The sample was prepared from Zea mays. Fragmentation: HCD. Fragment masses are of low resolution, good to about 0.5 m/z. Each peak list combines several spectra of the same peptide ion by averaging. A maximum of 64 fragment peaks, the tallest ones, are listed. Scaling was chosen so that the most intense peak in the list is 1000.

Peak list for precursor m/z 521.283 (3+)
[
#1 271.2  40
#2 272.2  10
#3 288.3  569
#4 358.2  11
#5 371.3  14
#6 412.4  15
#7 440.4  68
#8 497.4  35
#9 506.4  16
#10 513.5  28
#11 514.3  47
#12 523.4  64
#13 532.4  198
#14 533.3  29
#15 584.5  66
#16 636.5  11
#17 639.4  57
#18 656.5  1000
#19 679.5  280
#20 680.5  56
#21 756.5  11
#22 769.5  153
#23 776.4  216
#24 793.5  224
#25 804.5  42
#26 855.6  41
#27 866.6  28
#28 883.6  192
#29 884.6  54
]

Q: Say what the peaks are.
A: y2 +LR = 288.3, y4 +ED = 532.4, y5 +F = 679.5, y6 +N = 793.5, b4 = 440.4, b6 +TD = 656.5, b7 +L = 769.5, b8 +N = 883.6, y4-H2O = 514.3, y6-NH3 = 776.4, b5-H2O = 523.4, b6-NH3 = 639.4, b8-NH3 = 866.6, a5 = 513.5, y4 isotope = 533.3, y5 isotope = 680.5, b8 isotope = 884.6

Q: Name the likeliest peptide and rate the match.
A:
  RILGTDLNFEDLR: confident

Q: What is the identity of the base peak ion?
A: The ion observed at m/z 656.5 is b6. It represents the first 6 residues (RILGTD), charge 1+.

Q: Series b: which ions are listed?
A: b4, b6, b7 and b8.

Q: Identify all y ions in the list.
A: y2, y4, y5 and y6.

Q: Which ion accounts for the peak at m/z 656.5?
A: m/z 656.5, ion b6, the first 6 residues (RILGTD), charge 1+.